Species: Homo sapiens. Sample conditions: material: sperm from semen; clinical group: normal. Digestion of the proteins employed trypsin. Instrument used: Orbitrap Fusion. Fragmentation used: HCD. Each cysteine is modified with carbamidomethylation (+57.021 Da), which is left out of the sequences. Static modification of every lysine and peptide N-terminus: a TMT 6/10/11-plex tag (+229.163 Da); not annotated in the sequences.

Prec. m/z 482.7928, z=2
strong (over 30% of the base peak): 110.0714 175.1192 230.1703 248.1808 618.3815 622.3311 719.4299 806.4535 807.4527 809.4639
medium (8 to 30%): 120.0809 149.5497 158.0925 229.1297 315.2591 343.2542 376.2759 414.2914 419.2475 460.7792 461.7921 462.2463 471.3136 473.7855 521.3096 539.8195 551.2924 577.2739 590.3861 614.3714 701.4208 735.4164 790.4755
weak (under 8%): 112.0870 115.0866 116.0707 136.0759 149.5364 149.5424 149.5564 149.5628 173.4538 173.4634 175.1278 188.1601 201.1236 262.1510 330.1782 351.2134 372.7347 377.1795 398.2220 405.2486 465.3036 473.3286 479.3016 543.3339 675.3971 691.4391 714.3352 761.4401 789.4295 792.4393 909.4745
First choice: LAGFTAR (confidence 99%)
Modified residues: only the fixed ones; Calculated mass: 963.5705 Da; Precursor mass error: +0.6 ppm; Bond coverage: 6 of 6; Species: Homo sapiens; Observed mass: 963.571 Da; Residues whose order the peaks leave open: none
What each peak is:
imm(R-NH3): 112.0870
imm(F): 120.0809
y1-NH3: 158.0925
y1: 175.1192
y2-NH3: 229.1297
tag ion: 230.1703
a1: 315.2591
y3-NH3: 330.1782
b1: 343.2542
internal AGFT: 377.1795
b2: 414.2914
b3: 471.3136
precursor-H2O(2+): 473.7855
y5: 551.2924
a4: 590.3861
b4: 618.3815
y6: 622.3311
a5: 691.4391
b5-H2O: 701.4208
b5: 719.4299